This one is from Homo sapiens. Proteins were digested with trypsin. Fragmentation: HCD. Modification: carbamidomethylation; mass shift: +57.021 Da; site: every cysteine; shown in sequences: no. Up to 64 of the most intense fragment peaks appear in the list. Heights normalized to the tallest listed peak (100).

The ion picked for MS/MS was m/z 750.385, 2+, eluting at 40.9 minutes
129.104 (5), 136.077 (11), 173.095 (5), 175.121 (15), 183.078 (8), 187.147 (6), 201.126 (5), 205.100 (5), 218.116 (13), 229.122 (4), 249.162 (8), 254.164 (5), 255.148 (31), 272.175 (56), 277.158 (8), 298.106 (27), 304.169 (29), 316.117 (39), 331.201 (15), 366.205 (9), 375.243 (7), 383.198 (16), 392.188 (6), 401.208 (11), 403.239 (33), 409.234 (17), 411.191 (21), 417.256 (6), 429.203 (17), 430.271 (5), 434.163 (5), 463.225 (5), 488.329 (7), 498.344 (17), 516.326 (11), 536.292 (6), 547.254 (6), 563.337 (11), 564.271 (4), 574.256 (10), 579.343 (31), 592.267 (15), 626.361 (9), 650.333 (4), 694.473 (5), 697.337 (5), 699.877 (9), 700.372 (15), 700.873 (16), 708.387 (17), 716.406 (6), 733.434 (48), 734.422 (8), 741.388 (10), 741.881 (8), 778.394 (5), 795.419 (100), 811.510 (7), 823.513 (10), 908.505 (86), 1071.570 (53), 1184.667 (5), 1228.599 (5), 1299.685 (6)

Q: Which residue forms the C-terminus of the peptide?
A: That is arginine (R).

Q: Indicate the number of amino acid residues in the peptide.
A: The peptide has 13 residues.

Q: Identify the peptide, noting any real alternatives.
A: Q[+0.9840]ADLYISEGLHPR
Probability: 99%
Other candidates: nothing close

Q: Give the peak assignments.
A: 136.077 -> imm. Y | 173.095 -> a2 | 175.121 -> y1 | 183.078 -> b2-H2O | 201.126 -> internal IS | 229.122 -> internal DL | 249.162 -> internal LY-CO | 254.164 -> y2-H2O | 255.148 -> y2-NH3 | 272.175 -> y2 | 277.158 -> internal LY | 298.106 -> b3-H2O | 316.117 -> b3 | 392.188 -> internal DLY | 401.208 -> a4 | 409.234 -> y3 | 411.191 -> b4-H2O | 429.203 -> b4 | 463.225 -> internal ADLY | 536.292 -> y9++ | 564.271 -> a5 | 574.256 -> b5-H2O | 579.343 -> y5 | 592.267 -> b5 | 708.387 -> y6 | 741.388 -> precursor-H2O++ | 778.394 -> y7-NH3 | 795.419 -> y7 | 908.505 -> y8 | 1071.570 -> y9 | 1228.599 -> b11 | 1299.685 -> y11

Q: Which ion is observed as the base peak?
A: You are looking at y7 at m/z 795.419, which corresponds to the last 7 residues (SEGLHPR), charge 1+.

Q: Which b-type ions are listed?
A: b3, b4, b5 and b11.

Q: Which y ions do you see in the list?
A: y1, y2, y3, y5, y6, y7, y8, y9 and y11.

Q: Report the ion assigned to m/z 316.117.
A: m/z 316.117 = b3; the first 3 residues (QAD), charge 1+.